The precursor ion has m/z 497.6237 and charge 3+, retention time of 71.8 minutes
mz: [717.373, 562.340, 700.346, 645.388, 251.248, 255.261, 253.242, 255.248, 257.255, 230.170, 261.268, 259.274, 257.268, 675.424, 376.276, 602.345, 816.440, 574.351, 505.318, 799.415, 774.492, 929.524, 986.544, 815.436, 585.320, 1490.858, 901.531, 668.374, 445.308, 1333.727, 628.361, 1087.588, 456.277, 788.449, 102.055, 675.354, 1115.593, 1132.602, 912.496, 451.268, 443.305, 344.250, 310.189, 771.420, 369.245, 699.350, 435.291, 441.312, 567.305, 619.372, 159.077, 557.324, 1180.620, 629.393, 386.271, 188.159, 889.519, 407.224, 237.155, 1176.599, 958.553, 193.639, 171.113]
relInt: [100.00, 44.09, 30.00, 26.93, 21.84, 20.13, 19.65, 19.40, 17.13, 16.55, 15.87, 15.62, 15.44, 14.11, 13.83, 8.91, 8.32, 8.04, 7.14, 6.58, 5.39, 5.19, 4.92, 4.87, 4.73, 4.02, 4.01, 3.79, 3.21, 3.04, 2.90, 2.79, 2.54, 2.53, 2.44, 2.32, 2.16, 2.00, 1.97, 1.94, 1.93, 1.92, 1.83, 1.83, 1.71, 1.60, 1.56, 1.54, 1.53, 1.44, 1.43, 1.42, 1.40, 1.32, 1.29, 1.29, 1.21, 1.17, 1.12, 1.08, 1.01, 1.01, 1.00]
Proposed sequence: [TMT6plex]-RSEDVLGEK[TMT6plex], 99%
Mods: a TMT 6/10/11-plex tag on the N-terminus and a TMT 6/10/11-plex tag on K9
Chemical formula: C58[13C]8H113N15[15N]2O21
Error: -0.9 ppm
Explained intensity: 59%
Bonds covered: 8 of 8
Peaks accounted for:
ion	m/z
y1	376.28
y2	505.32
y3	562.34
y4	675.42
y5	774.49
y6	889.52
b1	386.27
b1²⁺	193.64
b2²⁺	237.16
b3	602.35
b4	717.37
b5	816.44
b6	929.52
b7	986.54
b8	1115.59
y8-H2O	1087.59
b2-NH3	456.28
b3-NH3	585.32
b4-NH3	700.35
b5-NH3	799.42
b6-NH3	912.50
a2	445.31
a3	574.35
a5	788.45
a6	901.53
a7	958.55
parent	1490.86
int LG	171.11
imm(E)	102.06
tag ion	230.17

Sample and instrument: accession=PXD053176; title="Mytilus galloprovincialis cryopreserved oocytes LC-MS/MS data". The biological material was derived from Mytilus galloprovincialis. Recorded for this sample: material: oocytes; multiplexed conditions: seawater control, DMSO 1.5 M, ethylene glycol 1.5 M, each cryoprotectant with flash freezing or monitored slow freezing; fraction: 3. The peptides come from proteins digested with trypsin. Source instrument: LTQ Orbitrap Elite.